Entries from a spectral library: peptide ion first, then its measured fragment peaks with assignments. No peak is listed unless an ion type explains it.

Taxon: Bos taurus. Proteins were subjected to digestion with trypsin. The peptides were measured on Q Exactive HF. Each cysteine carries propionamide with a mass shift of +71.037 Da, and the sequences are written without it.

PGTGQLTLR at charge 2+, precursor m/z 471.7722
  70.066,100.0 immonium P
  74.060,6.0 immonium T
  84.045,10.6 immonium Q-NH3
  86.097,89.1 immonium L/I
  101.071,7.0 immonium Q
  112.087,3.8 immonium R-NH3
  127.087,10.1 a2
  155.082,28.4 b2
  158.092,4.3 y1-NH3
  175.119,19.6 y1
  187.145,5.9 int(LT-CO)
  215.138,3.0 int(LT)
  228.134,7.4 a3
  256.129,5.6 b3
  389.248,9.1 y3
  462.768,23.1 precursor-H2O++
  502.333,10.5 y4
  630.390,6.0 y5
  687.413,14.2 y6
  788.461,10.2 y7
  827.470,4.3 y8-H2O
  845.487,22.9 y8
P(correct): 99%

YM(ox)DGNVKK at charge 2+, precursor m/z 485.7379
  72.081,4.7 immonium V
  84.081,19.6 immonium K-NH3
  101.108,2.7 immonium K
  129.102,40.5 y1-H2O
  130.086,15.9 y1-NH3
  136.076,100.0 immonium Y
  147.113,34.1 y1
  228.171,3.6 int(VK)
  247.108,12.2 b2-CH4SO
  257.197,3.6 y2-H2O
  275.206,10.1 y2
  287.097,8.8 int(DGN)
  311.105,7.8 b2
  362.135,2.8 b3-CH4SO
  386.165,5.1 int(DGNV)
  404.204,13.6 y7++
  426.130,4.2 b3
  453.737,29.0 precursor-CH4SO++
  476.733,2.7 precursor-H2O++
  545.340,13.0 y5
  580.170,2.2 b5-NH3
  597.203,2.8 b5
  632.265,4.8 b6-CH4SO
  643.337,3.4 y6-NH3
  660.367,37.7 y6
  696.269,4.6 b6
  807.395,12.1 y7
P(correct): 99%